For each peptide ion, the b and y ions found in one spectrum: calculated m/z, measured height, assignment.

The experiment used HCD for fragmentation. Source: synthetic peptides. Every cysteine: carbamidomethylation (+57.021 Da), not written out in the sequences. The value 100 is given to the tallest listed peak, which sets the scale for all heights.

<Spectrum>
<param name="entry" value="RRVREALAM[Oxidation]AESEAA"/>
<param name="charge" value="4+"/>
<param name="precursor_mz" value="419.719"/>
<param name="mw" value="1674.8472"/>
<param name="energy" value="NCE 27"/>
<mz>161.092 318.198 367.210 390.889 433.903 462.914 476.794 505.928 529.607 550.311 585.830 650.351 693.867 758.388</mz>
<intensity>44 5 52 42 100 79 12 75 15 30 37 63 15 53</intensity>
<label>"y2" "b8(3+)" "b9(3+)" "b10(3+)" "b11(3+)" "b12(3+)" "b8(2+)" "b13(3+)" "b14(3+)" "b9(2+)" "b10(2+)" "b11(2+)" "b12(2+)" "b13(2+)"</label>
</Spectrum>

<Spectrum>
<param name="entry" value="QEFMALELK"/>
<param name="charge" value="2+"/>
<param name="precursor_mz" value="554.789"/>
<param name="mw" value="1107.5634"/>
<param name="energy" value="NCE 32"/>
<mz>147.113 258.108 260.197 389.239 502.324 573.361 704.401 851.470</mz>
<intensity>100 15 54 25 20 62 54 72</intensity>
<label>"y1" "b2" "y2" "y3" "y4" "y5" "y6" "y7"</label>
</Spectrum>

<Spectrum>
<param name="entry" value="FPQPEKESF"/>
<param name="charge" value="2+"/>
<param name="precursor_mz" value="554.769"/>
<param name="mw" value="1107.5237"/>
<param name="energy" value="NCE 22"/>
<mz>166.086 245.128 253.118 373.187 382.161 432.709 472.230 481.235 510.256 599.282 639.298 727.377 736.351 856.420 864.410 943.452 961.463</mz>
<intensity>16 17 14 26 4 14 19 100 3 3 2 3 83 9 16 9 6</intensity>
<label>"y1" "b2" "y2" "b3" "y3" "y7(2+)" "b8(2+)" "y8(2+)" "y4" "b5" "y5" "b6" "y6" "b7" "y7" "b8" "y8"</label>
</Spectrum>

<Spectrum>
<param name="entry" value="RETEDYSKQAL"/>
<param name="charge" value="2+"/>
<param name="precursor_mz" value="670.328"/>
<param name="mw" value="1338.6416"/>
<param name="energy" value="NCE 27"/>
<mz>132.102 203.139 286.151 316.138 331.198 387.199 459.293 505.233 516.241 546.325 569.262 604.781 631.268 709.388 794.332 824.415 881.364 1009.458 1054.505 1137.517</mz>
<intensity>6 3 2 1 16 1 7 3 5 4 70 100 29 8 26 2 36 79 1 3</intensity>
<label>"y1" "y2" "b2" "b5(2+)" "y3" "b3" "y4" "b8(2+)" "b4" "y5" "b9(2+)" "b10(2+)" "b5" "y6" "b6" "y7" "b7" "b8" "y9" "b9"</label>
</Spectrum>

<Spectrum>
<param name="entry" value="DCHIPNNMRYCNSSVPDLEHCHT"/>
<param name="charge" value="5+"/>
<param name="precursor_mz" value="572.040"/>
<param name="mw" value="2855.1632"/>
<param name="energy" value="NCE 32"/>
<mz>120.066 129.066 257.124 276.065 277.611 312.134 336.812 342.132 369.155 398.674 413.124 417.155 426.177 434.522 456.187 491.697 504.714 526.208 554.214 554.891 569.748 597.764 623.261 641.280 651.279 683.257 731.295 737.304 778.317 788.316 796.341 831.832 851.346 867.356 875.348 911.368 1008.420</mz>
<intensity>8 2 6 2 2 1 12 1 3 6 52 8 3 1 6 1 100 31 11 2 2 2 1 1 3 5 4 2 1 4 6 1 1 2 1 6 10</intensity>
<label>"y1" "y2(2+)" "y2" "b2" "y4(2+)" "b5(2+)" "y8(3+)" "y5(2+)" "b6(2+)" "y6(2+)" "b3" "y3" "b7(2+)" "b10(3+)" "y7(2+)" "b8(2+)" "y8(2+)" "b4" "y4" "b13(3+)" "b9(2+)" "y10(2+)" "b5" "y11(2+)" "b10(2+)" "y5" "b11(2+)" "b6" "y13(2+)" "b12(2+)" "y6" "b13(2+)" "b7" "b21(3+)" "b14(2+)" "y7" "y8"</label>
</Spectrum>

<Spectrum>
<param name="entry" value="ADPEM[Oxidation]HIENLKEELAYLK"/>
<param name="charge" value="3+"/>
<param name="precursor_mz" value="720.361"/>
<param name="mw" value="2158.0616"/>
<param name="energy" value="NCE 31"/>
<mz>147.113 187.071 260.197 413.167 423.260 494.297 497.284 553.826 610.848 731.911 736.424 800.441 865.467 873.958 938.480 950.443 987.006 993.562 1166.515 1349.731</mz>
<intensity>100 32 42 9 27 16 15 8 10 13 24 38 86 28 17 13 32 32 8 14</intensity>
<label>"y1" "b2" "y2" "b4" "y3" "y4" "y8(2+)" "y9(2+)" "y10(2+)" "y12(2+)" "y6" "y13(2+)" "y7" "y14(2+)" "y15(2+)" "b16(2+)" "y16(2+)" "y8" "b10" "y11"</label>
</Spectrum>

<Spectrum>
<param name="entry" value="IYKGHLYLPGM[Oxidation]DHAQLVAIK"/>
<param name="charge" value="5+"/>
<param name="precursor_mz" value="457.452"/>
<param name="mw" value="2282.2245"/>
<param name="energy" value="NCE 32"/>
<mz>147.113 166.121 215.655 260.197 277.155 300.169 331.234 356.711 430.302 438.242 440.274 462.271 494.784 514.591 538.270 543.386 571.821 580.956 599.330 599.816 648.342 712.414 771.382 806.901 870.930 875.477 988.561</mz>
<intensity>92 4 5 34 19 1 100 15 27 51 4 1 48 6 6 4 6 12 39 6 5 49 2 8 9 44 20</intensity>
<label>"y1" "y3(2+)" "y4(2+)" "y2" "b2" "b5(2+)" "y3" "b6(2+)" "y4" "b7(2+)" "y8(2+)" "b4" "b8(2+)" "b13(3+)" "b14(3+)" "y5" "b10(2+)" "b15(3+)" "b5" "y11(2+)" "y12(2+)" "b6" "b13(2+)" "b14(2+)" "b15(2+)" "b7" "b8"</label>
</Spectrum>

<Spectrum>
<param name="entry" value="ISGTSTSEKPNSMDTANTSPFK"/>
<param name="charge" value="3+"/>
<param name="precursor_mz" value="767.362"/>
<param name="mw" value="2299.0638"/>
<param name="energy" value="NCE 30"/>
<mz>147.113 201.123 258.145 294.181 359.193 391.234 446.225 478.266 579.314 693.357 705.322 764.394 769.369 833.891 865.441 877.407 891.442 927.931 971.447 980.468 1021.970 1050.481 1093.997 1111.509 1198.541 1409.637</mz>
<intensity>19 84 21 16 10 74 9 22 15 36 11 24 29 10 35 39 17 44 58 42 35 78 84 13 16 100</intensity>
<label>"y1" "b2" "b3" "y2" "b4" "y3" "b5" "y4" "y5" "y6" "y13(2+)" "y7" "y14(2+)" "y15(2+)" "y8" "y16(2+)" "b9" "y17(2+)" "y18(2+)" "y9" "y19(2+)" "y20(2+)" "y21(2+)" "y10" "y11" "y13"</label>
</Spectrum>

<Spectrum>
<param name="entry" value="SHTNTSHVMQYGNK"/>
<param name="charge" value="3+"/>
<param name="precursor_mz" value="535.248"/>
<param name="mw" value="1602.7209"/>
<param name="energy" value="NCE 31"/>
<mz>147.113 225.098 261.156 318.177 326.146 370.673 383.167 432.702 440.189 481.241 488.737 498.222 532.253 541.237 562.251 582.777 609.299 628.269 639.798 643.783 672.294 690.322 729.315 740.340 765.327 839.408 864.396 976.467 995.436 1063.499 1123.495 1164.547</mz>
<intensity>16 100 10 18 11 1 48 21 5 26 14 10 6 13 20 7 15 14 11 3 6 53 3 65 12 36 5 8 4 6 2 3</intensity>
<label>"y1" "b2" "y2" "y3" "b3" "y6(2+)" "b7(2+)" "b8(2+)" "b4" "y4" "y8(2+)" "b9(2+)" "y9(2+)" "b5" "b10(2+)" "y10(2+)" "y5" "b6" "y11(2+)" "b11(2+)" "b12(2+)" "y12(2+)" "b13(2+)" "y6" "b7" "y7" "b8" "y8" "b9" "y9" "b10" "y10"</label>
</Spectrum>